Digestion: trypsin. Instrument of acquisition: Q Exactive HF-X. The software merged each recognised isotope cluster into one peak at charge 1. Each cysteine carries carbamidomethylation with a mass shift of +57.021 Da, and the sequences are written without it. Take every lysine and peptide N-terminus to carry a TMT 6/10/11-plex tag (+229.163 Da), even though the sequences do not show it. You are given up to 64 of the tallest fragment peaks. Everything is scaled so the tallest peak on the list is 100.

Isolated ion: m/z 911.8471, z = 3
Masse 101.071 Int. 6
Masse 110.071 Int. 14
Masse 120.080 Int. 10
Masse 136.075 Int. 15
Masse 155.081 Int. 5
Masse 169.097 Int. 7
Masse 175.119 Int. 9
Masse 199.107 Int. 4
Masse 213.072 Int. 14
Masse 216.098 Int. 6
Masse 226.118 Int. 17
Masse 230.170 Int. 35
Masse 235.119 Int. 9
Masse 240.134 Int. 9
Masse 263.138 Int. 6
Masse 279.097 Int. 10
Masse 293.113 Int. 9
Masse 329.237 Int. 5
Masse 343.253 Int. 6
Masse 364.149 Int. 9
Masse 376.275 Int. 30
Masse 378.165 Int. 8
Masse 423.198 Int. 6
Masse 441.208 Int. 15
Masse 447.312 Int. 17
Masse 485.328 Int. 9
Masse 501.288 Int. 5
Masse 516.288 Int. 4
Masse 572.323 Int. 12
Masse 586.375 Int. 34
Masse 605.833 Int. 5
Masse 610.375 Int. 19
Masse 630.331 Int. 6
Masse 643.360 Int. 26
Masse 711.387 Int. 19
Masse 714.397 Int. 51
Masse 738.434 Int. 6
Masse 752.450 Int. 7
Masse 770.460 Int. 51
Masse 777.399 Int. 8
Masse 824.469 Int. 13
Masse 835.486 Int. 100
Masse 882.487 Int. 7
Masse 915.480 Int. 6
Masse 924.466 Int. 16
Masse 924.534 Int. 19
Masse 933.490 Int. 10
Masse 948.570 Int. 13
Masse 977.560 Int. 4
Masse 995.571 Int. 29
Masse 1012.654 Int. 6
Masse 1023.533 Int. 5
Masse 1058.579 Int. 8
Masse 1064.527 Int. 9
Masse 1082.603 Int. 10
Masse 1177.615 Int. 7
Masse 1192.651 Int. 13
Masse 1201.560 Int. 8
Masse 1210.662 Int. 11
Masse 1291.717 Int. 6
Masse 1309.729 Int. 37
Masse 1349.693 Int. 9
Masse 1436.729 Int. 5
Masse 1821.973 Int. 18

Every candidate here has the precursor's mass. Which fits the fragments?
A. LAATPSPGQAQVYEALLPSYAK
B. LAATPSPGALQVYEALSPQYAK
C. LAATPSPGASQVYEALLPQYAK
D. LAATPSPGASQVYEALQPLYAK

(C)

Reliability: almost certain
Peak annotations: 101.071 immonium Q, 136.075 immonium Y, 155.081 PG internal, 199.107 TP internal, 216.098 SQ internal, 226.118 PQ internal, 230.170 tag ion, 263.138 VY internal, 293.113 YE internal, 343.253 b1, 364.149 YEA internal, 376.275 y1, 441.208 PGASQ internal, 447.312 y2, 485.328 b3, 586.375 b4, 610.375 y3, 738.434 y4, 752.450 b6-H2O, 770.460 b6, 835.486 y5, 924.534 b8, 948.570 y6, 977.560 b9-H2O, 995.571 b9, 1082.603 b10, 1192.651 b11-H2O, 1210.662 b11, 1291.717 b12-H2O, 1309.729 b12